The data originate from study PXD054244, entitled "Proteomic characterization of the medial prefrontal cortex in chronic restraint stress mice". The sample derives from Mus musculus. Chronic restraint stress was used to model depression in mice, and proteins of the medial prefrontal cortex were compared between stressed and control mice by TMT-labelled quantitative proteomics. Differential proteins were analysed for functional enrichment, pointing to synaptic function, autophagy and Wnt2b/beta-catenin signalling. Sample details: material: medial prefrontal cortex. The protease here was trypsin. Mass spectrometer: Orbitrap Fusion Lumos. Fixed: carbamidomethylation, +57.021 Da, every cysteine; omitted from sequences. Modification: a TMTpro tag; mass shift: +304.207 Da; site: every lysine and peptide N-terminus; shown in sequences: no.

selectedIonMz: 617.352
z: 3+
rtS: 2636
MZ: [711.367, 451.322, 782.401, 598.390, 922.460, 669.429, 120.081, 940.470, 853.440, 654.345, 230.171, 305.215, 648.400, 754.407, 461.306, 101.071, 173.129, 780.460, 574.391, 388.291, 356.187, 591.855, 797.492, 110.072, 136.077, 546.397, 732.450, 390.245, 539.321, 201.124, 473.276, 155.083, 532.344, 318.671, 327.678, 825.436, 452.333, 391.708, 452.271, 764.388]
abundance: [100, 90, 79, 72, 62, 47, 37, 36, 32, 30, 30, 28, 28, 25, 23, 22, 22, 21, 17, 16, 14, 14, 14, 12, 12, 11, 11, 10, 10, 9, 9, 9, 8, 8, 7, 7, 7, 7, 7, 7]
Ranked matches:
1) FSDGAASIQAFK (confidence 99%)
Modified residues: only the fixed ones
Elemental formula: C72[13C]14H134N16[15N]4O24
Explained intensity: 73%
Measured neutral mass: 1849.034 Da
Order not shown by the fragments: F1-S2
Interpreted peaks:
ion	m/z
y1	451.322
y2	598.390
y3	669.429
y4	797.492
b2	539.321
b3	654.345
b4	711.367
b5	782.401
b6	853.440
b7	940.470
y4-NH3	780.460
b5-H2O	764.388
b7-H2O	922.460
a5	754.407
int(SI-CO)	173.129
int(SI)	201.124
immonium Q	101.071
immonium F	120.081
whole tag	305.215